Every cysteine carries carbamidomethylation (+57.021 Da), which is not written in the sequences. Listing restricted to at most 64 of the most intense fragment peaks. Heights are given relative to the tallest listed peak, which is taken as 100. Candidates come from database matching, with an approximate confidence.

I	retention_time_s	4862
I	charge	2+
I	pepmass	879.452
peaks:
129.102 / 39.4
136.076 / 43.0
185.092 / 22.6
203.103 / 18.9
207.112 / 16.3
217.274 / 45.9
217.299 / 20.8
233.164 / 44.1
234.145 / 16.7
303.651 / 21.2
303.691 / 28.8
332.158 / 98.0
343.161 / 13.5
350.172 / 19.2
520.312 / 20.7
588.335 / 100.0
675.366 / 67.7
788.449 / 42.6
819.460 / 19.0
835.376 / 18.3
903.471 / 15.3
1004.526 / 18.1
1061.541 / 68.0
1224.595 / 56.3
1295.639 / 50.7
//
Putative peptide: TTFIAYGTDLSPSGLSK
Assignment confidence: near certain
PTMs: none
Theoretical neutral mass: 1756.8883 Da
Bond coverage: 11 of 16
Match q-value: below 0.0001
Neutral mass: 1756.889 Da
Matched peaks: 234.15 y2+; 588.34 y6+; 675.37 y7+; 788.45 y8+; 903.47 y9+; 1004.53 y10+; 1061.54 y11+; 1224.60 y12+; 1295.64 y13+; 203.10 b2+; 350.17 b3+; 129.10 y1-H2O+; 185.09 b2-H2O+; 332.16 b3-H2O+; 136.08 immonium Y

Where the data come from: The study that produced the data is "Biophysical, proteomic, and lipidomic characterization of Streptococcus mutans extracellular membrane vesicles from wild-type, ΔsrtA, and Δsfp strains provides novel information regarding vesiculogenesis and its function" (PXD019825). This sample is of Streptococcus mutans serotype C origin. Recorded for this sample: material: cytoplasmic membrane; medium: Terleckyj defined medium; genotype: wild type. The digest was prepared with trypsin. Tandem mass spectra were obtained on Q Exactive HF.